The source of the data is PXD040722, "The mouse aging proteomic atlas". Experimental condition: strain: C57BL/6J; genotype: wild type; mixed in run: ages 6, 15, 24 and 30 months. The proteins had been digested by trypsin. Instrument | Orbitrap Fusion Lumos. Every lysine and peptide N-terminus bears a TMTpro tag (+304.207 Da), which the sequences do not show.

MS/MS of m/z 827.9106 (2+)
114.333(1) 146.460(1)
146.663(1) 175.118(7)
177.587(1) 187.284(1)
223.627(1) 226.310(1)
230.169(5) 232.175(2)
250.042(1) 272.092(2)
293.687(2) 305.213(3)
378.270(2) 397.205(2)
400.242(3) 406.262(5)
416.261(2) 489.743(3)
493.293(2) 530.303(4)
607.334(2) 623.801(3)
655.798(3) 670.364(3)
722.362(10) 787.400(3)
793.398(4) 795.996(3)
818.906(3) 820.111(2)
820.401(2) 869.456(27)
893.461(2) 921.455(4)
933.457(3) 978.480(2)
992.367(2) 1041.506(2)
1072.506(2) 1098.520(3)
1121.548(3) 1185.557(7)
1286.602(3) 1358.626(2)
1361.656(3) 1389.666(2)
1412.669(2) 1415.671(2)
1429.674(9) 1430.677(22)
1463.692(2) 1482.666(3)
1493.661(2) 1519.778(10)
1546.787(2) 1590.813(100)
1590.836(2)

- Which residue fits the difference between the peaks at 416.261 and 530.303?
  Taking the difference yields 114.042, in agreement with asparagine (N), residue mass 114.043.

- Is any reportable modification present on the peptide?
  Yes, as follows: oxidation on M9.

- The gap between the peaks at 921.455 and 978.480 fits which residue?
  gap=57.025; residue=glycine (G); residue mass=57.021

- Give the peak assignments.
  175.118 = y1 +R; 416.261 = y4 +AAV; 530.303 = y5 +N; 933.457 = y9; 406.262 = b1 +T; 493.293 = b2 +S; 607.334 = b4 +GG; 722.362 = b5 +D; 793.398 = b6 +A; 921.455 = b7 +Q; 978.480 = b8 +G; 670.364 = y7-CH4SO; 869.456 = y9-CH4SO; 1041.506 = y11-CH4SO; 1098.520 = y12-CH4SO; 1185.557 = y13-CH4SO; 378.270 = a1; 893.461 = a7; 818.906 = p-H2O(2+); 305.213 = tag ion

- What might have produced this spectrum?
  1. TSGGDAQGM[Oxidation]NAAVR [firm, 99%]

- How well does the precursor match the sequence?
  Theory gives m/z 827.9105; the error is then +0.1 ppm.

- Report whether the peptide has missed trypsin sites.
  Zero missed sites.

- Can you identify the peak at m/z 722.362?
  The signal at m/z 722.362 is annotated b5: the first 5 residues (TSGGD), charge 1+.